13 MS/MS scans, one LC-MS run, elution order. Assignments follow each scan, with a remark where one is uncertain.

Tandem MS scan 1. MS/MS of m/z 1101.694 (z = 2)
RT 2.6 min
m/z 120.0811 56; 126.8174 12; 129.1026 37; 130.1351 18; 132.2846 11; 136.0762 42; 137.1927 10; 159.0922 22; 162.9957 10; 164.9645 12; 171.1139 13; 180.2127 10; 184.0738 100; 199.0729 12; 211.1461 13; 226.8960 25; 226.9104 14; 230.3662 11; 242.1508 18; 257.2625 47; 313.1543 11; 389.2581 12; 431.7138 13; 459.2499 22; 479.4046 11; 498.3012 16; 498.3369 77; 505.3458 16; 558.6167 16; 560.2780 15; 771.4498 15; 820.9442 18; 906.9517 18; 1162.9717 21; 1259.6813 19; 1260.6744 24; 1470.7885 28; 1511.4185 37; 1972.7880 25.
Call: not identified
Neutral mass: 2201.373 Da

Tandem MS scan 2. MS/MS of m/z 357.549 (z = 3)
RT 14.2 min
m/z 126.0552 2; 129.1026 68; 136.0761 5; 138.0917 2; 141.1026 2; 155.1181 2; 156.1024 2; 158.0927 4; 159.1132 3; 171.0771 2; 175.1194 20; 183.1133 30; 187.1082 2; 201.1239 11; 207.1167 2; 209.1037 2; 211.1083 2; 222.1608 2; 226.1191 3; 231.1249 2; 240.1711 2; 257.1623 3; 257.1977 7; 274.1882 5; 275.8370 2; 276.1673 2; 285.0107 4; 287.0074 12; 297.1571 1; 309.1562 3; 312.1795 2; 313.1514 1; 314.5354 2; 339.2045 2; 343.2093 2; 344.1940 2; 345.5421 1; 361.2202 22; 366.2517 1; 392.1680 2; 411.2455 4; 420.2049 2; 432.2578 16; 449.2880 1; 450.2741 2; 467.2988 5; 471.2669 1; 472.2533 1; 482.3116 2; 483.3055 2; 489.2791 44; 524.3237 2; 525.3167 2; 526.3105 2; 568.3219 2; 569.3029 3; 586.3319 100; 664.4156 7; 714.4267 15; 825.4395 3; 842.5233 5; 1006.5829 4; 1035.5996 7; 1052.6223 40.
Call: KEVKPGEKR (prob. 0.98)
Calculated mass: 1069.6244 Da
Neutral mass: 1069.625 Da
Annotated peaks:
m/z 126.0552 2 [none]; 129.1026 68 [none]; 136.0761 5 [none]; 138.0917 2 [none]; 141.1026 2 [none]; 155.1181 2 [none]; 156.1024 2 [none]; 158.0927 4 [y1-NH3]; 159.1132 3 [none]; 171.0771 2 [none]; 175.1194 20 [y1]; 183.1133 30 [none]; 187.1082 2 [none]; 201.1239 11 [none]; 207.1167 2 [none]; 209.1037 2 [none]; 211.1083 2 [none]; 222.1608 2 [none]; 226.1191 3 [none]; 231.1249 2 [none]; 240.1711 2 [none]; 257.1623 3 [none]; 257.1977 7 [none]; 274.1882 5 [none]; 275.8370 2 [none]; 276.1673 2 [none]; 285.0107 4 [none]; 287.0074 12 [none]; 297.1571 1 [none]; 309.1562 3 [none]; 312.1795 2 [none]; 313.1514 1 [none]; 314.5354 2 [none]; 339.2045 2 [b3-H2O]; 343.2093 2 [none]; 344.1940 2 [none]; 345.5421 1 [none]; 361.2202 22 [none]; 366.2517 1 [none]; 392.1680 2 [none]; 411.2455 4 [none]; 420.2049 2 [none]; 432.2578 16 [y3]; 449.2880 1 [none]; 450.2741 2 [none]; 467.2988 5 [b4-H2O]; 471.2669 1 [y4-H2O]; 472.2533 1 [y4-NH3]; 482.3116 2 [none]; 483.3055 2 [none]; 489.2791 44 [y4]; 524.3237 2 [none]; 525.3167 2 [none]; 526.3105 2 [none]; 568.3219 2 [y5-H2O]; 569.3029 3 [y5-NH3]; 586.3319 100 [y5]; 664.4156 7 [none]; 714.4267 15 [y6]; 825.4395 3 [none]; 842.5233 5 [none]; 1006.5829 4 [none]; 1035.5996 7 [none]; 1052.6223 40 [none].

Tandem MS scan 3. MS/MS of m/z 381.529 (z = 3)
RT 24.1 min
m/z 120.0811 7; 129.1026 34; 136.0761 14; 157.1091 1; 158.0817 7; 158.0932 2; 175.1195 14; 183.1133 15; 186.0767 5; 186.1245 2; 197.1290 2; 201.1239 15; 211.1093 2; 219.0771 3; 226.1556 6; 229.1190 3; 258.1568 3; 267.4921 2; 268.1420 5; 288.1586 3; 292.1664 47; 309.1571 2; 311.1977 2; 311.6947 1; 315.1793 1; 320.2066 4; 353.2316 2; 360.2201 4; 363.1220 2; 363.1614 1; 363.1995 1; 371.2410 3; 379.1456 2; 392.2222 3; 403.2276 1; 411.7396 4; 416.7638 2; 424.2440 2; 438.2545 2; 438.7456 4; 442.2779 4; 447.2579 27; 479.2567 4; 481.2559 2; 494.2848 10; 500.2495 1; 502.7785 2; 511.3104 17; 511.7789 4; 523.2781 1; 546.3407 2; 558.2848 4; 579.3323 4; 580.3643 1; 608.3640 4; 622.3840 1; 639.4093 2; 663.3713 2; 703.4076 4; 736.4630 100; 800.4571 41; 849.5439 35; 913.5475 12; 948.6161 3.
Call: unidentified
Neutral mass: 1141.565 Da

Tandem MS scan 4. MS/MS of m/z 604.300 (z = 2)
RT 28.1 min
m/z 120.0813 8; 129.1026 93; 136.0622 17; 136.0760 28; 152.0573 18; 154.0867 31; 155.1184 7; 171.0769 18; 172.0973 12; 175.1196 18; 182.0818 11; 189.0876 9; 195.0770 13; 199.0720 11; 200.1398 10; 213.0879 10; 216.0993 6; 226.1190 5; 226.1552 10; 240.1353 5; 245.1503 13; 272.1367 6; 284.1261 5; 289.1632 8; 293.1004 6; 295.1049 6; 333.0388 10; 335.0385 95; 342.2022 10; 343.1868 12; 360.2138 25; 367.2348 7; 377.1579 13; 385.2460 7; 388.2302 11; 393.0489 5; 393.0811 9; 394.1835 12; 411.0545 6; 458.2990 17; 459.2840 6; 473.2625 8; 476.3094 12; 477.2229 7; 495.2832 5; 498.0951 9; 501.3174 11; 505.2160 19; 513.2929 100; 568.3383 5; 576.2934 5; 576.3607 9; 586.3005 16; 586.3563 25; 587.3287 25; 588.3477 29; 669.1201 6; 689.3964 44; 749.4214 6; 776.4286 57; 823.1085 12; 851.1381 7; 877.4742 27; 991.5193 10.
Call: ESNTSTSIVNR (prob. 0.99)
Calculated mass: 1206.5840 Da
Neutral mass: 1206.585 Da
Annotated peaks:
m/z 120.0813 8 [none]; 129.1026 93 [none]; 136.0622 17 [none]; 136.0760 28 [none]; 152.0573 18 [none]; 154.0867 31 [none]; 155.1184 7 [none]; 171.0769 18 [none]; 172.0973 12 [none]; 175.1196 18 [y1]; 182.0818 11 [none]; 189.0876 9 [a2]; 195.0770 13 [none]; 199.0720 11 [b2-H2O]; 200.1398 10 [none]; 213.0879 10 [none]; 216.0993 6 [none]; 226.1190 5 [none]; 226.1552 10 [none]; 240.1353 5 [none]; 245.1503 13 [none]; 272.1367 6 [y2-NH3]; 284.1261 5 [none]; 289.1632 8 [y2]; 293.1004 6 [none]; 295.1049 6 [none]; 333.0388 10 [none]; 335.0385 95 [none]; 342.2022 10 [none]; 343.1868 12 [none]; 360.2138 25 [none]; 367.2348 7 [none]; 377.1579 13 [none]; 385.2460 7 [none]; 388.2302 11 [y3]; 393.0489 5 [none]; 393.0811 9 [none]; 394.1835 12 [none]; 411.0545 6 [none]; 458.2990 17 [none]; 459.2840 6 [none]; 473.2625 8 [none]; 476.3094 12 [none]; 477.2229 7 [none]; 495.2832 5 [none]; 498.0951 9 [none]; 501.3174 11 [y4]; 505.2160 19 [none]; 513.2929 100 [none]; 568.3383 5 [none]; 576.2934 5 [none]; 576.3607 9 [none]; 586.3005 16 [none]; 586.3563 25 [none]; 587.3287 25 [none]; 588.3477 29 [y5]; 669.1201 6 [none]; 689.3964 44 [y6]; 749.4214 6 [none]; 776.4286 57 [y7]; 823.1085 12 [none]; 851.1381 7 [none]; 877.4742 27 [y8]; 991.5193 10 [y9].

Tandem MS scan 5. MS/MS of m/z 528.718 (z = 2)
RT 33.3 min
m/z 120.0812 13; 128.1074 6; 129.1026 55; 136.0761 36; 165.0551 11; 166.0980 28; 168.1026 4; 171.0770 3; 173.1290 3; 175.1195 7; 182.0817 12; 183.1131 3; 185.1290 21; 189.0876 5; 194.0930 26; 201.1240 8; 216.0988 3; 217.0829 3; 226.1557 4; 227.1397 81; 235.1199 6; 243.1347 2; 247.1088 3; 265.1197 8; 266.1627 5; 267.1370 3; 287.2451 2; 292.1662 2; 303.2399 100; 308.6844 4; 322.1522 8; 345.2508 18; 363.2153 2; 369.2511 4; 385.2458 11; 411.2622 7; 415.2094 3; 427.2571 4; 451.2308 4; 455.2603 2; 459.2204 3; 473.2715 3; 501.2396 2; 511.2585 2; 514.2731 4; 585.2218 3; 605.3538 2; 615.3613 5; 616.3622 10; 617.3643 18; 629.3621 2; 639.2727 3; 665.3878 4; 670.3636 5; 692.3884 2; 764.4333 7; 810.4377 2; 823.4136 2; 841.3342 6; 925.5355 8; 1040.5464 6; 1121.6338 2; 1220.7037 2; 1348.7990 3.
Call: none found
Neutral mass: 1055.421 Da

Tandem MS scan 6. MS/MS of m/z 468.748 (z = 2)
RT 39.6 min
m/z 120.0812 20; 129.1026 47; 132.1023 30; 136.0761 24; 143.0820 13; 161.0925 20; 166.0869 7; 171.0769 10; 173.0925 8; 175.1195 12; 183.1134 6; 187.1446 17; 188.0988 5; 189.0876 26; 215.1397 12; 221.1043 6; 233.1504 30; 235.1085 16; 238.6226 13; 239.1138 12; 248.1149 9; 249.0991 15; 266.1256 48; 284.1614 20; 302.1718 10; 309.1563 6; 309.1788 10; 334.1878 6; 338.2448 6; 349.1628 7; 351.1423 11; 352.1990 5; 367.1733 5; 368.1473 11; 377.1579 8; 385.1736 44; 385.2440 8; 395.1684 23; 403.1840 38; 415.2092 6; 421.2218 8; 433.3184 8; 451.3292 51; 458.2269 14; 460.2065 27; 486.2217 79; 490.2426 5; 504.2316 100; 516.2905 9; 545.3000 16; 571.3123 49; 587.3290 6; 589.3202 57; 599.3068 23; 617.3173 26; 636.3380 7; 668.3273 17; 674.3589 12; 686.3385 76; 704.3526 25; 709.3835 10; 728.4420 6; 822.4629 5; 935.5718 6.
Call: HQHTISTL (prob. 0.95)
Calculated mass: 935.4825 Da
Neutral mass: 935.481 Da
Annotated peaks:
m/z 120.0812 20 [none]; 129.1026 47 [none]; 132.1023 30 [y1]; 136.0761 24 [none]; 143.0820 13 [none]; 161.0925 20 [internal ST-CO]; 166.0869 7 [none]; 171.0769 10 [internal ST-H2O]; 173.0925 8 [none]; 175.1195 12 [none]; 183.1134 6 [none]; 187.1446 17 [none]; 188.0988 5 [none]; 189.0876 26 [internal ST]; 215.1397 12 [y2-H2O]; 221.1043 6 [internal HT-H2O]; 233.1504 30 [y2]; 235.1085 16 [none]; 238.6226 13 [none]; 239.1138 12 [internal HT]; 248.1149 9 [b2-H2O]; 249.0991 15 [b2-NH3]; 266.1256 48 [b2]; 284.1614 20 [none]; 302.1718 10 [y3-H2O]; 309.1563 6 [none]; 309.1788 10 [none]; 334.1878 6 [internal HTI-H2O]; 338.2448 6 [none]; 349.1628 7 [internal QHT-H2O]; 351.1423 11 [none]; 352.1990 5 [internal HTI]; 367.1733 5 [internal QHT]; 368.1473 11 [none]; 377.1579 8 [none]; 385.1736 44 [b3-H2O]; 385.2440 8 [none]; 395.1684 23 [none]; 403.1840 38 [b3]; 415.2092 6 [none]; 421.2218 8 [none]; 433.3184 8 [none]; 451.3292 51 [none]; 458.2269 14 [none]; 460.2065 27 [none]; 486.2217 79 [b4-H2O]; 490.2426 5 [none]; 504.2316 100 [b4]; 516.2905 9 [none]; 545.3000 16 [none]; 571.3123 49 [none]; 587.3290 6 [none]; 589.3202 57 [a5]; 599.3068 23 [b5-H2O]; 617.3173 26 [b5]; 636.3380 7 [none]; 668.3273 17 [none]; 674.3589 12 [none]; 686.3385 76 [b6-H2O]; 704.3526 25 [b6]; 709.3835 10 [none]; 728.4420 6 [none]; 822.4629 5 [none]; 935.5718 6 [none].

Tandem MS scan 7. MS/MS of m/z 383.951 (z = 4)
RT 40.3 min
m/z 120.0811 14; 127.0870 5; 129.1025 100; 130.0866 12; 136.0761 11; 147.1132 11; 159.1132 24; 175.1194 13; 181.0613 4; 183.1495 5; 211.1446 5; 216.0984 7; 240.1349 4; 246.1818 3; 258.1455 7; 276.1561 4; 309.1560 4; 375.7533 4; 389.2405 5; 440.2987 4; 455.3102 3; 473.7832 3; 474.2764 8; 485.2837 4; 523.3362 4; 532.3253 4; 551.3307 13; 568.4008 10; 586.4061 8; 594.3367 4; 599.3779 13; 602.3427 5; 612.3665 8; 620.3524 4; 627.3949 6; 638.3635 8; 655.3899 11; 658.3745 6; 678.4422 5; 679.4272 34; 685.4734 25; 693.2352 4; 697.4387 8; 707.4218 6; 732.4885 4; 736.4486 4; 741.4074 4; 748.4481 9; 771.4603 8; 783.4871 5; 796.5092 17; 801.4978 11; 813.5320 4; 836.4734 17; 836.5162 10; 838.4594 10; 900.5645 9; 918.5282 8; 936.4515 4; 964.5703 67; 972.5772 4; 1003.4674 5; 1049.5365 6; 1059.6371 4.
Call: no peptide assigned
Neutral mass: 1531.775 Da

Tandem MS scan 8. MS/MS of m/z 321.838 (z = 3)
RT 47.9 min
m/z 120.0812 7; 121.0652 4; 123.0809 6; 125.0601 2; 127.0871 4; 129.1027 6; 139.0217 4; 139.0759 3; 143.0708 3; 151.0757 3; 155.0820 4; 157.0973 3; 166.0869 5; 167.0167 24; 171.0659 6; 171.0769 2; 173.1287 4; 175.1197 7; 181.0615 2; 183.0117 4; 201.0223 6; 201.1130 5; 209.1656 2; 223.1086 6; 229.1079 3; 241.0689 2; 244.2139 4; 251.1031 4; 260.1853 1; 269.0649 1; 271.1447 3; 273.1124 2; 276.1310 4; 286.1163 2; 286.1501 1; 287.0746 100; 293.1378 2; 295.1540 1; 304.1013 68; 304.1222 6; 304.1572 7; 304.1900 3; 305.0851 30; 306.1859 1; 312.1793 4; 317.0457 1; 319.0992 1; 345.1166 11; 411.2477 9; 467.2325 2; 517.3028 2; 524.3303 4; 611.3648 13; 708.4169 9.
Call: unknown
Neutral mass: 962.492 Da

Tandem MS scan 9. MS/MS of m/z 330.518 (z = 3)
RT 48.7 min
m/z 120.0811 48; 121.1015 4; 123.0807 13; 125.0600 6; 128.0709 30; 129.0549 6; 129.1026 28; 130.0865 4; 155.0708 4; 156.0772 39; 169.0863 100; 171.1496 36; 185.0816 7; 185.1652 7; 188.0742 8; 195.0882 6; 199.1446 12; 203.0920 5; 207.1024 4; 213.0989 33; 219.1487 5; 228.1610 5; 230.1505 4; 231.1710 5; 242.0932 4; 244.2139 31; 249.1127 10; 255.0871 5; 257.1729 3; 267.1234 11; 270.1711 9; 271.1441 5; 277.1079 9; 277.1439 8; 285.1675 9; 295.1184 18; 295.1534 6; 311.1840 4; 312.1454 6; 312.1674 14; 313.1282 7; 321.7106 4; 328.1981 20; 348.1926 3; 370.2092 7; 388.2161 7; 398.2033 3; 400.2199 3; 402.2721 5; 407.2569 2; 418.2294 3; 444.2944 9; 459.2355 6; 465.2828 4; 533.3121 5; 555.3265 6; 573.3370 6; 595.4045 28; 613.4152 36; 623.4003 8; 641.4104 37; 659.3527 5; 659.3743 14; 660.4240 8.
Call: TTKSLFVGH (prob. 0.99)
Calculated mass: 988.5342 Da
Neutral mass: 988.532 Da
Annotated peaks:
m/z 120.0811 48 [Imm-F]; 121.1015 4 [none]; 123.0807 13 [none]; 125.0600 6 [none]; 128.0709 30 [none]; 129.0549 6 [none]; 129.1026 28 [none]; 130.0865 4 [none]; 155.0708 4 [none]; 156.0772 39 [y1]; 169.0863 100 [none]; 171.1496 36 [none]; 185.0816 7 [none]; 185.1652 7 [none]; 188.0742 8 [none]; 195.0882 6 [y2-H2O]; 199.1446 12 [none]; 203.0920 5 [none]; 207.1024 4 [none]; 213.0989 33 [y2]; 219.1487 5 [none]; 228.1610 5 [none]; 230.1505 4 [none]; 231.1710 5 [none]; 242.0932 4 [none]; 244.2139 31 [none]; 249.1127 10 [none]; 255.0871 5 [none]; 257.1729 3 [none]; 267.1234 11 [none]; 270.1711 9 [none]; 271.1441 5 [none]; 277.1079 9 [none]; 277.1439 8 [none]; 285.1675 9 [none]; 295.1184 18 [none]; 295.1534 6 [none]; 311.1840 4 [none]; 312.1454 6 [none]; 312.1674 14 [y3]; 313.1282 7 [none]; 321.7106 4 [none]; 328.1981 20 [none]; 348.1926 3 [none]; 370.2092 7 [none]; 388.2161 7 [none]; 398.2033 3 [none]; 400.2199 3 [b4-H2O]; 402.2721 5 [none]; 407.2569 2 [none]; 418.2294 3 [b4]; 444.2944 9 [none]; 459.2355 6 [y4]; 465.2828 4 [none]; 533.3121 5 [none]; 555.3265 6 [none]; 573.3370 6 [none]; 595.4045 28 [none]; 613.4152 36 [none]; 623.4003 8 [none]; 641.4104 37 [none]; 659.3527 5 [y6]; 659.3743 14 [none]; 660.4240 8 [none].

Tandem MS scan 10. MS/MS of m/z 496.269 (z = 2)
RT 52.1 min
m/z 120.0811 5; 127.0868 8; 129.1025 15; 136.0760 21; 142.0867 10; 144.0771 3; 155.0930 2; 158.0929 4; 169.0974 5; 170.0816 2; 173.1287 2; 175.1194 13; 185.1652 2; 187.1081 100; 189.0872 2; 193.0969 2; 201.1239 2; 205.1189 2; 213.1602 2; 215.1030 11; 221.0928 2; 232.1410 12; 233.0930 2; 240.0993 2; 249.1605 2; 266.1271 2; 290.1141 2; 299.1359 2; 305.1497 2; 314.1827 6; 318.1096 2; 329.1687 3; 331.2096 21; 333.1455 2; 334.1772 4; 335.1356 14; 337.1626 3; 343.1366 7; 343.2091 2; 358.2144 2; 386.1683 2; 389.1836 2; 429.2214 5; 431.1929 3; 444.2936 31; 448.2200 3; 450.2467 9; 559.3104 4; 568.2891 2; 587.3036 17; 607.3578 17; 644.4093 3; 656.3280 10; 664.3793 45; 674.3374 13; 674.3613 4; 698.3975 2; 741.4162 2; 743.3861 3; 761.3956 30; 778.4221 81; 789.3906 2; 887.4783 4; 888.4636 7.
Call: no reliable match
Neutral mass: 990.523 Da

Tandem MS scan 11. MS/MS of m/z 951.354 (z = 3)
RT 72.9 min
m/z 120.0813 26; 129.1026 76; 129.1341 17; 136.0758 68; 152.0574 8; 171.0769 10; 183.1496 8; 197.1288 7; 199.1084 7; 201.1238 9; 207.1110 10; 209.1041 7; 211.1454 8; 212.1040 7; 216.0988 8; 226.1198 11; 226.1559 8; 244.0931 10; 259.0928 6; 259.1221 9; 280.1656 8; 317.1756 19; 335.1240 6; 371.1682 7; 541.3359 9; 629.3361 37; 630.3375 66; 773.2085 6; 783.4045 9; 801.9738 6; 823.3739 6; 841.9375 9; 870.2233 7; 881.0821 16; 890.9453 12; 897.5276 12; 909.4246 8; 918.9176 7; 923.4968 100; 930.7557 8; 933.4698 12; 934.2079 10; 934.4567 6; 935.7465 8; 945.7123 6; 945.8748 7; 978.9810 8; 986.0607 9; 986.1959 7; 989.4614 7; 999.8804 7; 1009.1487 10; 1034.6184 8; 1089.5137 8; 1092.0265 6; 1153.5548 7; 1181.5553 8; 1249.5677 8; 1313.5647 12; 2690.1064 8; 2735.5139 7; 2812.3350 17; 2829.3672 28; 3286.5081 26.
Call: unidentified
Neutral mass: 2851.040 Da

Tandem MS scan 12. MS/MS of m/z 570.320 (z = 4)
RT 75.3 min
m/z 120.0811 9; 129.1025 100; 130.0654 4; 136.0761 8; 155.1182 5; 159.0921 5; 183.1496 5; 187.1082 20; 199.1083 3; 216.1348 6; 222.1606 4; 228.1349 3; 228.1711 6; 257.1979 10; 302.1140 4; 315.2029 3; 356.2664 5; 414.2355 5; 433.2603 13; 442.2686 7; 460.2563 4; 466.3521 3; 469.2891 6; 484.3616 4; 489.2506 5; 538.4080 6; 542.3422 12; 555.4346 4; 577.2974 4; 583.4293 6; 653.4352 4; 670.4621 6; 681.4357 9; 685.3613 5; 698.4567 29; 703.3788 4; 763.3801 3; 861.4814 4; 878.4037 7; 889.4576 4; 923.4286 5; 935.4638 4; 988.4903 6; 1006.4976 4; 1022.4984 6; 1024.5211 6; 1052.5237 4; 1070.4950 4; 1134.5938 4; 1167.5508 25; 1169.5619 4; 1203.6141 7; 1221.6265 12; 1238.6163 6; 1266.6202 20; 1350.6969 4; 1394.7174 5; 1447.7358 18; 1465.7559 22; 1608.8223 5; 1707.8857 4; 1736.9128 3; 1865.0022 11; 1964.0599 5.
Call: KKKVVDPFSKKDWYDVKAP (prob. 0.90)
Calculated mass: 2277.2521 Da
Neutral mass: 2277.251 Da
Annotated peaks:
m/z 120.0811 9 [Imm-F]; 129.1025 100 [b2 2+]; 130.0654 4 [none]; 136.0761 8 [Imm-Y]; 155.1182 5 [none]; 159.0921 5 [Imm-W]; 183.1496 5 [none]; 187.1082 20 [y2]; 199.1083 3 [none]; 216.1348 6 [internal SK]; 222.1606 4 [none]; 228.1349 3 [none]; 228.1711 6 [internal KV]; 257.1979 10 [b2]; 302.1140 4 [internal DW]; 315.2029 3 [y3]; 356.2664 5 [internal KKV]; 414.2355 5 [internal DVKA]; 433.2603 13 [none]; 442.2686 7 [internal KVVD]; 460.2563 4 [internal PFSK]; 466.3521 3 [b4-H2O]; 469.2891 6 [none]; 484.3616 4 [b4]; 489.2506 5 [none]; 538.4080 6 [none]; 542.3422 12 [none]; 555.4346 4 [a5]; 577.2974 4 [none]; 583.4293 6 [b5]; 653.4352 4 [none]; 670.4621 6 [a6]; 681.4357 9 [b6-NH3]; 685.3613 5 [none]; 698.4567 29 [b6]; 703.3788 4 [internal PFSKKD]; 763.3801 3 [none]; 861.4814 4 [none]; 878.4037 7 [none]; 889.4576 4 [none]; 923.4286 5 [none]; 935.4638 4 [none]; 988.4903 6 [none]; 1006.4976 4 [none]; 1022.4984 6 [none]; 1024.5211 6 [none]; 1052.5237 4 [none]; 1070.4950 4 [none]; 1134.5938 4 [none]; 1167.5508 25 [none]; 1169.5619 4 [none]; 1203.6141 7 [none]; 1221.6265 12 [none]; 1238.6163 6 [none]; 1266.6202 20 [none]; 1350.6969 4 [none]; 1394.7174 5 [none]; 1447.7358 18 [none]; 1465.7559 22 [y12-H2O]; 1608.8223 5 [none]; 1707.8857 4 [none]; 1736.9128 3 [none]; 1865.0022 11 [b15]; 1964.0599 5 [b16].

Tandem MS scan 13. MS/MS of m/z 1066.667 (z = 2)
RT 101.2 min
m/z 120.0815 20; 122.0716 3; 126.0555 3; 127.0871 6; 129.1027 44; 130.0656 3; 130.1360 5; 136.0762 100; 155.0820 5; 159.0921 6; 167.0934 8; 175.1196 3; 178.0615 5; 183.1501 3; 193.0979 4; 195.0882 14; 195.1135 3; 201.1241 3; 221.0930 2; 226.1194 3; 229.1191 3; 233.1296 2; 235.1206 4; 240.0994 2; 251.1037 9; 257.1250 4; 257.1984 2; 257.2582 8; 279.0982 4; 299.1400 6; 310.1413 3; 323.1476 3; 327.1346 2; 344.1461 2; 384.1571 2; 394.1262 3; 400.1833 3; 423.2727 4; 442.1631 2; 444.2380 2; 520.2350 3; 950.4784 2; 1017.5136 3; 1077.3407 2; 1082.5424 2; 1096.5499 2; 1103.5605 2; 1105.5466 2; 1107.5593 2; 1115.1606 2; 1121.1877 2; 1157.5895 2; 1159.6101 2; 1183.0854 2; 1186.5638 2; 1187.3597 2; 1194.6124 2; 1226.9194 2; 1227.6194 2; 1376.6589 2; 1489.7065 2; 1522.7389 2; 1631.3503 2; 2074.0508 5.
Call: no confident match
Neutral mass: 2131.319 Da

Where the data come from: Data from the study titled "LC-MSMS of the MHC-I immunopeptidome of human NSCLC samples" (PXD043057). Species of origin: Homo sapiens. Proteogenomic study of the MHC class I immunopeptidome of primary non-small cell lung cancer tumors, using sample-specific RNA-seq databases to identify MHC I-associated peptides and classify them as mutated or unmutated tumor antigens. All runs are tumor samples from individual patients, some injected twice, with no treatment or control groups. Conditions of this sample: material: lung tumor tissue; clinical group: non-small cell lung carcinoma; extract: MHC class I immunoprecipitation (W6/32), eluted peptides. Prep note: protease digestion skipped. Data acquired on orbitrap.